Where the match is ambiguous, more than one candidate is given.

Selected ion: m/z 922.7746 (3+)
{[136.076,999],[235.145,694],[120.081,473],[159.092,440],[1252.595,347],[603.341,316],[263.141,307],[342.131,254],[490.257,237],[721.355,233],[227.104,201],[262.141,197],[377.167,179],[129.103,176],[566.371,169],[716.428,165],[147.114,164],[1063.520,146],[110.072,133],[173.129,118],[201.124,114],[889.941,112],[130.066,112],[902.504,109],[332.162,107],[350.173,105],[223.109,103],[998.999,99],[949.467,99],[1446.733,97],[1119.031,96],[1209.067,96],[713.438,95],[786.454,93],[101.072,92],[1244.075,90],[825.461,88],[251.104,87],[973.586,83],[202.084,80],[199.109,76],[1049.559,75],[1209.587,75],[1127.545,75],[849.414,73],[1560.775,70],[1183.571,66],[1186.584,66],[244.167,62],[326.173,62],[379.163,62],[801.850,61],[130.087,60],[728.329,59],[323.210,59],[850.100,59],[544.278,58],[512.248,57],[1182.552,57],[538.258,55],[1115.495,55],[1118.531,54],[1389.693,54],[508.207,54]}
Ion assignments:
  147.114 y1
  262.141 y2
  377.167 y3
  490.257 y4
  603.341 y5
  716.428 y6
  902.504 y7
  1049.559 y8
  1389.693 y11
  1446.733 y12
  1560.775 y13
  849.414 y14^2
  949.467 y16^2
  998.999 y17^2
  1063.520 y18^2
  1127.545 y19^2
  1209.067 y20^2
  1252.595 y21^2
  263.141 b2
  350.173 b3
  129.103 y1-18
  130.087 y1-17
  1118.531 y19-18^2
  1119.031 y19-17^2
  332.162 b3-18
  1186.584 b20-18^2
  1244.075 b21-18^2
  235.145 a2
  199.109 PE-28 internal
  223.109 YS-28 internal
  227.104 PE internal
  251.104 YS internal
  379.163 SYQ internal
  508.207 SYQE internal
  101.072 imm Q
  110.072 imm H
  120.081 imm F
  136.076 imm Y
  159.092 imm W
Assignment: VYSYQEVAEHNGPENFWIIIDDK
Conf.: 99%
Mods: none | Molecular formula: C127H180N30O40 | Theoretical neutral mass: 2765.2973 Da | Mass error: +1.7 ppm | Backbone bonds with an ion: 18 of 22 | From protein: Cytochrome b5 (CYB5, P40312) | Organism: Saccharomyces cerevisiae | Residues whose order the peaks leave open: V1-Y2, A8-E9, P13-N15

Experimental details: The sample was prepared from Saccharomyces cerevisiae. The study screens AMPylated (and phosphorylated) proteins in yeast mitochondria from wild-type cells and cells lacking the SelO-family AMPylase Fmp40. Percoll-purified mitochondria from both strains were analysed label-free, alongside Trx3-myc pull-downs from both backgrounds. A role for Atp16 serine 29 modification in ATP synthase coupling was then tested with point mutants. Experimental condition: material: mitochondria; method: Orbitrap Exploris 480, DDA positive mode. The proteins underwent trypsin digestion.